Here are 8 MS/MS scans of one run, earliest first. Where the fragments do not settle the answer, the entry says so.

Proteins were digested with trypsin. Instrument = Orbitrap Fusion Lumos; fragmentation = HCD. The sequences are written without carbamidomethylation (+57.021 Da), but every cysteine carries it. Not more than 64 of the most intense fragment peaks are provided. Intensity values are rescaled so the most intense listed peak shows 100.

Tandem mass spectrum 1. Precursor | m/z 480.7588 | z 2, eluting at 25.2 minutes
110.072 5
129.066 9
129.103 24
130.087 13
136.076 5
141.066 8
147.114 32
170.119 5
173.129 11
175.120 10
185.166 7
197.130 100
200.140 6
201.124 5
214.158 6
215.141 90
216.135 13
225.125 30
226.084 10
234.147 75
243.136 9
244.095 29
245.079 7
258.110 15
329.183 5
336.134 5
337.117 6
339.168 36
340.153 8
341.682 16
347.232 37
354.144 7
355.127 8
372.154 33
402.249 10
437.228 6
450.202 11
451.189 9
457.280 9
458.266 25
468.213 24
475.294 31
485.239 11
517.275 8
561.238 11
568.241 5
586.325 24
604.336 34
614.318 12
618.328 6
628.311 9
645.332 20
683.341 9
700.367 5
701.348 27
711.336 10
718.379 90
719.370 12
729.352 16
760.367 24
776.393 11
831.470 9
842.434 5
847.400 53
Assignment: ELNEQISK - 0.99
Marked peaks: y1-H2O 129.103, y1-NH3 130.087, y1 147.114, int. IS-CO 173.129, int. IS 201.124, a2 215.141, y2-H2O 216.135, b2-H2O 225.125, int. NE-H2O 226.084, y2 234.147, b2 243.136, int. NE 244.095, int. EQ 258.110, a3 329.183, b3-H2O 339.168, b3-NH3 340.153, y3 347.232, int. NEQ-H2O 354.144, int. NEQ 372.154, y4-H2O 457.280, y4-NH3 458.266, b4-H2O 468.213, y4 475.294, int. LNEQ 485.239, y5-H2O 586.325, y5 604.336, y6-H2O 700.367, y6-NH3 701.348, y6 718.379, y7 831.470

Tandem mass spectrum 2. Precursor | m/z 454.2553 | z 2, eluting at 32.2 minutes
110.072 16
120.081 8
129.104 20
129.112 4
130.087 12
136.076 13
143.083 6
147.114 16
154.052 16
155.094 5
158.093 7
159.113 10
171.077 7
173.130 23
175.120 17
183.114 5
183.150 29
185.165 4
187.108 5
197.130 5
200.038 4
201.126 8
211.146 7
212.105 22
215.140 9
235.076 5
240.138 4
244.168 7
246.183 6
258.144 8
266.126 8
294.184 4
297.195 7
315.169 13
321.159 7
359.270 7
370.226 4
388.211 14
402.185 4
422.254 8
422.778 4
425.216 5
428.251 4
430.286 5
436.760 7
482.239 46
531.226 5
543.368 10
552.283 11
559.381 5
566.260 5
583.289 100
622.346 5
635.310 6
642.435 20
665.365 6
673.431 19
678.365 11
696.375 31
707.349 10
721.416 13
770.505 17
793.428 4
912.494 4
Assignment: SM(ox)NSILVK - 0.90
Marked peaks: y1-H2O 129.104, y1-NH3 130.087, y1 147.114, b2-CH4SO 171.077, b2 235.076, y2 246.183, y3 359.270, p-CH4SO++ 422.254, b5-H2O 531.226, y5 559.381, y6 673.431

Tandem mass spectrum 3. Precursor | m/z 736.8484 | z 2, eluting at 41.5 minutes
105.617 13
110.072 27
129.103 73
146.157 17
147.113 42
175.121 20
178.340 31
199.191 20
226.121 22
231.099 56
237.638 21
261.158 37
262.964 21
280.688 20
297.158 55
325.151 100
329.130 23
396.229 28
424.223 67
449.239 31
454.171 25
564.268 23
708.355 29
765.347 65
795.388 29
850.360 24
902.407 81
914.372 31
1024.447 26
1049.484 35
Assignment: (pyro)-QNVVFHSNDSTNK - 0.99
Marked peaks: immonium H 110.072, y1-H2O 129.103, y1 147.113, y2 261.158, a3 297.158, b3 325.151, a4 396.229, b4 424.223, y4 449.239, int. HSND 454.171, y5 564.268, b6 708.355, y7 765.347, b7 795.388, y8 902.407, b9 1024.447, y9 1049.484

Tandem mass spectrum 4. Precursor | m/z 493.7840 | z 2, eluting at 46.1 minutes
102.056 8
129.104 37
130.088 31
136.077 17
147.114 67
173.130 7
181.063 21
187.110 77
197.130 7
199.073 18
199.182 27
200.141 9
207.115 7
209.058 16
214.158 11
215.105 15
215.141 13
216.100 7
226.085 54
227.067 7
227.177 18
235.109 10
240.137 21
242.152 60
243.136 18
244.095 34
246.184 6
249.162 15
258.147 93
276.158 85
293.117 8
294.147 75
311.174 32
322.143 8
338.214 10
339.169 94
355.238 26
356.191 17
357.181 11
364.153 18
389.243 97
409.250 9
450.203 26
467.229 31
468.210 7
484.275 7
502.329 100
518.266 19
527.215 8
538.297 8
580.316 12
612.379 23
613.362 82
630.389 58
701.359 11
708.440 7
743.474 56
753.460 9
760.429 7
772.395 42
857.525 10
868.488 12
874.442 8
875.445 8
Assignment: ENLQIIEK - 0.99
Marked peaks: a1 102.056, y1-H2O 129.104, y1-NH3 130.088, y1 147.114, int. II-CO 199.182, int. LQ-CO 214.158, int. IE-CO 215.141, a2 216.100, b2-H2O 226.085, b2-NH3 227.067, int. II 227.177, int. LQ 242.152, int. IE 243.136, b2 244.095, y2-H2O 258.147, y2 276.158, b3-H2O 339.169, int. LQI 355.238, b3 357.181, y3 389.243, b4-H2O 467.229, b4-NH3 468.210, y4 502.329, b5-H2O 580.316, y5-H2O 612.379, y5-NH3 613.362, y5 630.389, y6 743.474, y7 857.525

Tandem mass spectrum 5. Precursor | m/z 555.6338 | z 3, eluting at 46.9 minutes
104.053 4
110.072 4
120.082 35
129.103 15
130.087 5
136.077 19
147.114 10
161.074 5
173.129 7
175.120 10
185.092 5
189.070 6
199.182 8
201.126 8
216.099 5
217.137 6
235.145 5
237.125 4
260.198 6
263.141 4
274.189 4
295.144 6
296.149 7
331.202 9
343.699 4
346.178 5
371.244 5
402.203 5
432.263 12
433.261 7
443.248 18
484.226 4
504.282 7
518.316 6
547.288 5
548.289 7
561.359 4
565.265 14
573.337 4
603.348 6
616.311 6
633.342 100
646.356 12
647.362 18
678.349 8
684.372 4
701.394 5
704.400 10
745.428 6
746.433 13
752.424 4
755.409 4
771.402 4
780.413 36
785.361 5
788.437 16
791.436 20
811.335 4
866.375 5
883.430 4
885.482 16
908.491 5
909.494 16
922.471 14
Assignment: RLTFDFPSQNKPSK - 0.99
Marked peaks: immonium F 120.082, y1-H2O 129.103, y1-NH3 130.087, y1 147.114, int. PS 185.092, int. SQ 216.099, y3 331.202, b3 371.244, y8++ 443.248, b4 518.316, y5 573.337, b5-NH3 616.311, b5 633.342, y6-NH3 684.372, y6 701.394, y7-NH3 771.402, b6 780.413, y7 788.437, y8 885.482
Likely co-fragmented peptide: VTYVVDGVTR, 2+, precursor 554.81. Ions: y1 175.120, b2 201.126, y4 432.263, y5 547.288, y6 646.356, y7 745.428, y8 908.491

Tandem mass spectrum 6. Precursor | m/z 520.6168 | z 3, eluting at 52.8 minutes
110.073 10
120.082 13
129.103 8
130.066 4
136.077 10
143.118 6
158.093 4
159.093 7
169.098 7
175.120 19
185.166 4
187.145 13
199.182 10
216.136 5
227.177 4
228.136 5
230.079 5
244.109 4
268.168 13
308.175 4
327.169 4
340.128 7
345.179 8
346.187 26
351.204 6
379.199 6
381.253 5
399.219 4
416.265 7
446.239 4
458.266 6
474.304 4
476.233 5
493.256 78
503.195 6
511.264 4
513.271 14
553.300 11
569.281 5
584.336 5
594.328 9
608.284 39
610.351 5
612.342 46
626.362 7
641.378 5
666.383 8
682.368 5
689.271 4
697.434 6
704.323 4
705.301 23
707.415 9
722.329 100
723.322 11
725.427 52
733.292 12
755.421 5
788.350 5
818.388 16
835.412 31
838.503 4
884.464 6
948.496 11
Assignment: SKEPAVLINDFGNR - 0.99
Marked peaks: immonium F 120.082, y1-NH3 158.093, int. PA 169.098, y1 175.120, int. LI-CO 199.182, b2 216.136, int. LI 227.177, int. IN 228.136, int. ND 230.079, int. PAV 268.168, b3-H2O 327.169, b3 345.179, y3 346.187, int. PAVL 381.253, y4-NH3 476.233, y4 493.256, b5 513.271, b6-H2O 594.328, y5 608.284, b6 612.342, a7 697.434, y6-H2O 704.323, y6-NH3 705.301, b7-H2O 707.415, y6 722.329, b7 725.427, y7-NH3 818.388, y7 835.412, b8 838.503, y8 948.496

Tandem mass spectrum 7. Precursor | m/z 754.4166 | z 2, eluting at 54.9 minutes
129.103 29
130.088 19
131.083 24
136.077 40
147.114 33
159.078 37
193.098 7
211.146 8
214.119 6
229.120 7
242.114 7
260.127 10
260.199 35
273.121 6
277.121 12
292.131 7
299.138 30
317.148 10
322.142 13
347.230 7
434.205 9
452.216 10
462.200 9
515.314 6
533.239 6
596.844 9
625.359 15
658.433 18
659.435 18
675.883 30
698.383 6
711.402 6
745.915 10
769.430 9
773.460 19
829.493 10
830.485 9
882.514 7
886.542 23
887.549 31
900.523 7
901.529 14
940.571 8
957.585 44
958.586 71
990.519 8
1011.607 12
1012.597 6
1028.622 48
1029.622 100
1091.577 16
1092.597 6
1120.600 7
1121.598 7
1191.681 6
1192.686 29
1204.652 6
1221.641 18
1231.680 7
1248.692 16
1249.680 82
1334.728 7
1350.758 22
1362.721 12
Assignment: SATGYAAIDRLELK - 0.99
Marked peaks: y1-H2O 129.103, y1-NH3 130.088, a2 131.083, immonium Y 136.077, y1 147.114, b2 159.078, b3-H2O 242.114, b3 260.127, y2 260.199, int. GYA 292.131, b4-H2O 299.138, b4 317.148, int. TGY 322.142, b5-H2O 462.200, b6-H2O 533.239, y5 658.433, y6 773.460, y7 886.542, y8 957.585, y9 1028.622, y10 1191.681, y11-NH3 1231.680

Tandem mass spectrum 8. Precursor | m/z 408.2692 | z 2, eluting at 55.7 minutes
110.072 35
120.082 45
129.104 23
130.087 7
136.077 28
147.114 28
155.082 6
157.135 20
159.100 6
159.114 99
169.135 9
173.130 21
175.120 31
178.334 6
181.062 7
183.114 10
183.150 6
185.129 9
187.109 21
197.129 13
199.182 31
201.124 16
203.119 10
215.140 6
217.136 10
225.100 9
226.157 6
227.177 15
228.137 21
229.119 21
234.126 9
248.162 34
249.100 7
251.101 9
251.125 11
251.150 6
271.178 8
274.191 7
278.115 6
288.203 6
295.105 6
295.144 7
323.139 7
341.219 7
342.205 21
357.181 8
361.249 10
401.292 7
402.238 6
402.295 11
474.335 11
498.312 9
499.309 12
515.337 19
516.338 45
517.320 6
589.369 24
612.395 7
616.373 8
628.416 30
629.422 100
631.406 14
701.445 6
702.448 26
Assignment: IIDLLTK - 0.70 / IIDILTK - 0.25
The I/L forms fit the peaks equally well.
Marked peaks for the leading candidate: y1-H2O 129.104, y1-NH3 130.087, y1 147.114, a2 199.182, b2 227.177, y2 248.162, b3 342.205, y3 361.249, y4 474.335, y6 702.448